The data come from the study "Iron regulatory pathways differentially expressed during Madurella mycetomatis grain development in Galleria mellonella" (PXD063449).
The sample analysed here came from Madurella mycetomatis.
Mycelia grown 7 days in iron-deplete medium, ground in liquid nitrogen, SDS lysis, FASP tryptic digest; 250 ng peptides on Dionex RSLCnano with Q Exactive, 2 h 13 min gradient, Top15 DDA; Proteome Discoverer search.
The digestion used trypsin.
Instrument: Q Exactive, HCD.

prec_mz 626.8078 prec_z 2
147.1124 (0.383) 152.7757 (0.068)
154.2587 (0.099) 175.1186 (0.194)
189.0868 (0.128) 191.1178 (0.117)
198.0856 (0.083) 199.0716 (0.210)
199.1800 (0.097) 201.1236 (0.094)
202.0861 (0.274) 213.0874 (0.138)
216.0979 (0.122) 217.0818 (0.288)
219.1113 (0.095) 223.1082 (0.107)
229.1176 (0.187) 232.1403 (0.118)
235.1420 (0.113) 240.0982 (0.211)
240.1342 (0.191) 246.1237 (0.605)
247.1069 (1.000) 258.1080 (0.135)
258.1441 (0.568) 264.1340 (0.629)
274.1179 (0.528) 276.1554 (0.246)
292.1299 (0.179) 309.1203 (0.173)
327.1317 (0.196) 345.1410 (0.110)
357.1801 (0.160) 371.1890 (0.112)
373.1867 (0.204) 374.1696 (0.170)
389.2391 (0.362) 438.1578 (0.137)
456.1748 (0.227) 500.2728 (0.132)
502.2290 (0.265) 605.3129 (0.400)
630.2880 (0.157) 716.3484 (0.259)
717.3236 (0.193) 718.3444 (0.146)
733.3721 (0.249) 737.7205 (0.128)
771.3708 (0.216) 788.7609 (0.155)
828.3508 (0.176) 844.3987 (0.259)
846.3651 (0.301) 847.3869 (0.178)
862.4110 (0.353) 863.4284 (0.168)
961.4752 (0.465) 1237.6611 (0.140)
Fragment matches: 264.1340 -> a2; 258.1441 -> y2-18; 274.1179 -> b2-18; 961.4752 -> y8; 605.3129 -> y5; 147.1124 -> y1; 389.2391 -> y3; 862.4110 -> y7; 846.3651 -> b7-18; 217.0818 -> int(SE); 502.2290 -> b4-18; 716.3484 -> y6-17; 844.3987 -> y7-18; 733.3721 -> y6; 276.1554 -> y2; 240.0982 -> int(EQ-18); 199.0716 -> int(SE-18); 373.1867 -> b3-18; 327.1317 -> int(EQS-18); 717.3236 -> b6-18; 229.1176 -> int(VE); 292.1299 -> b2; 374.1696 -> b3-17; 630.2880 -> b5-18; 258.1080 -> int(EQ); 500.2728 -> y4-18; 189.0868 -> int(SE-28); 216.0979 -> int(QS); 345.1410 -> int(EQS); 201.1236 -> int(VE-28); 198.0856 -> int(QS-18)
Possible sequences:
- QYVEQSELEK	very strong, 99%
Mods: none
Formula: C54H85N13O21
Explained intensity: 60%
Backbone bonds with an ion: 7 of 9
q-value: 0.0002
Observed mass: 1251.601 Da
Peptide ends: one end was not made by the enzyme
Stretches of unproven order: Q1-Y2, S6-E7